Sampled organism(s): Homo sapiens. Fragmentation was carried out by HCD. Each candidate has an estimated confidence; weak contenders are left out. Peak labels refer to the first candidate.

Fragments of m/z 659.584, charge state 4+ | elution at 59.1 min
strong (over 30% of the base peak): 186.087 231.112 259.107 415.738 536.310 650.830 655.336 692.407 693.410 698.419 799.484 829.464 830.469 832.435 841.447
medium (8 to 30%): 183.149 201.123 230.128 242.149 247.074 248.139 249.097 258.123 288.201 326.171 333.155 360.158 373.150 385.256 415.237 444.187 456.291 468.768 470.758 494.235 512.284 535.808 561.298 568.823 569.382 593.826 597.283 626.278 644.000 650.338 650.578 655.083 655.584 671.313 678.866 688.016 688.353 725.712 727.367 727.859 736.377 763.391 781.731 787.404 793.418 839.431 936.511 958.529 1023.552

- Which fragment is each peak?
  y2 288.201, y3 385.256, y4 456.291, y5 569.382, y6 698.419, y8 936.511, y8^2+ 468.768, y9 1023.552, y9^2+ 512.284, y10^2+ 568.823, y12^2+ 678.866, y13^2+ 736.377, y15^2+ 841.447, y15^3+ 561.298, y18^3+ 688.016, y19^3+ 725.712, y21^3+ 787.404, b3 333.155, y13-H2O^2+ 727.367, y13-NH3^2+ 727.859, y15-H2O^2+ 832.435, b2-H2O 258.123, b2-NH3 259.107, b4-NH3 444.187, b6-H2O 671.313, a2 248.139, prec-H2O^4+ 655.083, prec-NH3^4+ 655.336, internal GQ 186.087, internal LS 201.123, internal QL 242.149, internal PID 326.171, internal LDQH 494.235, prec-NH3^4+ iso1 655.584, y18^3+ iso1 688.353

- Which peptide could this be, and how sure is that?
  QFGQLDQHPIDGYLSHTELAPLR
Estimated probability: 99%

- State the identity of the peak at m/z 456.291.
  For m/z 456.291, the assignment is y4: the last 4 residues (APLR), charge 1+.